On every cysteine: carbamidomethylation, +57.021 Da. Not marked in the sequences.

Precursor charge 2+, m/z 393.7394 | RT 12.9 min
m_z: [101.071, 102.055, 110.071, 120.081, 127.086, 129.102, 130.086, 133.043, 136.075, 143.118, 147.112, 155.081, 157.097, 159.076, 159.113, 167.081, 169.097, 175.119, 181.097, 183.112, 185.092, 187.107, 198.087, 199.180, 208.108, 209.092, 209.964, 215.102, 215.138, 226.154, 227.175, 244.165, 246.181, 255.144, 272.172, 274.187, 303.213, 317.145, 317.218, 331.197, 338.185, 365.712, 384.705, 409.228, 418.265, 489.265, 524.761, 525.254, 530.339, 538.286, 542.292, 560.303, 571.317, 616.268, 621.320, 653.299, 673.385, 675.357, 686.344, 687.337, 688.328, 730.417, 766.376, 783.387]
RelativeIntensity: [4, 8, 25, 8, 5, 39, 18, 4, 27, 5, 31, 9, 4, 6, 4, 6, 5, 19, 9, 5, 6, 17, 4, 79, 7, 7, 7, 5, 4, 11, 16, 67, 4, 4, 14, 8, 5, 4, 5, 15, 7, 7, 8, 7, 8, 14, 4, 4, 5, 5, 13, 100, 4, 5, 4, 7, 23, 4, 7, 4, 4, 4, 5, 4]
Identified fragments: 147.112 y1; 244.165 y2; 331.197 y3; 489.265 y5; 560.303 y6; 673.385 y7; 227.175 b2; 129.102 y1-H2O; 130.086 y1-NH3; 226.154 y2-H2O; 542.292 y6-H2O; 199.180 a2; 157.097 int. SP-CO; 159.076 int. AS; 167.081 int. SP-H2O; 185.092 int. SP; 317.145 int. ASAS
Candidate: IIASASPK
Estimated confidence: very high
Formula: C35H63N9O11 | Theoretical neutral mass: 785.4647 Da | Precursor error: -0.6 ppm | Explained intensity: 57% | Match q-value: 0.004 | Termini: one end was not made by the enzyme

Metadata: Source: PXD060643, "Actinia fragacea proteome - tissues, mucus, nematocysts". The biological source of the sample is Actinia fragacea. Recorded for this sample: extract: SDT buffer protein extract, trypsin digest. Proteolysis was carried out with trypsin. Instrument | Q Exactive HF.